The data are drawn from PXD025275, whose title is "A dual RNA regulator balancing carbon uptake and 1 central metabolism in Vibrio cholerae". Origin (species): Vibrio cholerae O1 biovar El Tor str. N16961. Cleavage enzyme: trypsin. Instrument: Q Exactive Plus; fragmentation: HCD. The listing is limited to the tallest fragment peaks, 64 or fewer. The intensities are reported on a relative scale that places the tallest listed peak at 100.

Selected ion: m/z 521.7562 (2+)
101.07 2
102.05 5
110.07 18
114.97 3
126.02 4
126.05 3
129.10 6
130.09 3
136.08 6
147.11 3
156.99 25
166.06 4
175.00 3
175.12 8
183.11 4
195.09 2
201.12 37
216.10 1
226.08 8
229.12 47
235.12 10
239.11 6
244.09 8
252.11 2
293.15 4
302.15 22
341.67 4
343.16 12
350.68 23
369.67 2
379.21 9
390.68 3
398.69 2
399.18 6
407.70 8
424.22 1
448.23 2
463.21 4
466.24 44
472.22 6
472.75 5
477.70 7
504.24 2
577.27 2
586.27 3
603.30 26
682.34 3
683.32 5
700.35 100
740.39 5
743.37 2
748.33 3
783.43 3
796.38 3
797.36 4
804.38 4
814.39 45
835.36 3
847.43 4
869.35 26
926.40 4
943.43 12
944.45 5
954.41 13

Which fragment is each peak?
  102.05 Imm-E
  110.07 Imm-H
  175.12 y1
  201.12 a2
  216.10 internal EN-CO
  226.08 internal EN-H2O
  229.12 b2
  235.12 internal PH
  244.09 internal EN
  293.15 y5-H2O++
  302.15 y5++
  341.67 y6-H2O++
  343.16 b3
  350.68 y6++
  379.21 y3
  398.69 y7-H2O++
  399.18 y7-NH3++
  407.70 y7++
  448.23 y4-H2O
  463.21 y8-H2O++
  466.24 y4
  472.22 y8++
  577.27 b5
  586.27 y5-NH3
  603.30 y5
  682.34 y6-H2O
  683.32 y6-NH3
  700.35 y6
  796.38 y7-H2O
  797.36 y7-NH3
  814.39 y7
  926.40 y8-NH3
  943.43 y8

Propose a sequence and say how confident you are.
VENPHSGFR [99%]

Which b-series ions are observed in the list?
b2, b3 and b5.

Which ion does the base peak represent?
The ion observed at m/z 700.35 is y6. It represents the last 6 residues (PHSGFR), charge 1+.

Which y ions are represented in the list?
y1, y3, y4, y5, y6, y7 and y8.